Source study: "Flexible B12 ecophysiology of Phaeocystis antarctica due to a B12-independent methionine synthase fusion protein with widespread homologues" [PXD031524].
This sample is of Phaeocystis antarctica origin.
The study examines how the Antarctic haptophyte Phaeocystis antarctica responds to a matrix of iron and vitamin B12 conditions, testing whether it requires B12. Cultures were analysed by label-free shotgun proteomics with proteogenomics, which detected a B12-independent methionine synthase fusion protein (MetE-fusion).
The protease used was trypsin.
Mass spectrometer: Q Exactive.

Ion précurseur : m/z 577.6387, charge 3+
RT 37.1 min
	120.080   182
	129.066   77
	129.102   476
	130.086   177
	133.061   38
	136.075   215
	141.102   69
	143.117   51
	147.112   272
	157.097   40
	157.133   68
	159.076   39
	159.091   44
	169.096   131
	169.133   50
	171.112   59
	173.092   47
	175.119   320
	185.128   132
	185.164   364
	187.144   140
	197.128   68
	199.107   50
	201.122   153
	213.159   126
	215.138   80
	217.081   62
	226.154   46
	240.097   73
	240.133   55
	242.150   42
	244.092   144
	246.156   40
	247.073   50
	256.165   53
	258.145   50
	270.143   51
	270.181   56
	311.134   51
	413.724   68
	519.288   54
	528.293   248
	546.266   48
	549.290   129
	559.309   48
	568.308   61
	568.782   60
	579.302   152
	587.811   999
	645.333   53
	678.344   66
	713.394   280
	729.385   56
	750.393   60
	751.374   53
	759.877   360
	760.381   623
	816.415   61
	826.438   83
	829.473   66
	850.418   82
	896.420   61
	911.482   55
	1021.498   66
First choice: VLGATDPATAESSSLRR
Match confidence: 90%
Close rivals: n/a
PTMs: none
Calculated monoisotopic mass: 1729.8959 Da
Mass error: -0.9 ppm
Backbone bonds with an ion: 5 of 16
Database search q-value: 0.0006
Protein match: Nucleoside-diphosphate kinase (PANT1444_LOCUS7140, A0A7S0EGH4)
Location: 98-114
Observed mass: 1729.894 Da
Peak labels: y1 = 175.119, a2 = 185.164, b2 = 213.159, int. LGA = 242.150, int. PAT = 270.143, b3 = 270.181, y11-17^2 = 579.302, y11^2 = 587.811, y15^2 = 759.877, y15^2+i = 760.381, y16^2 = 816.415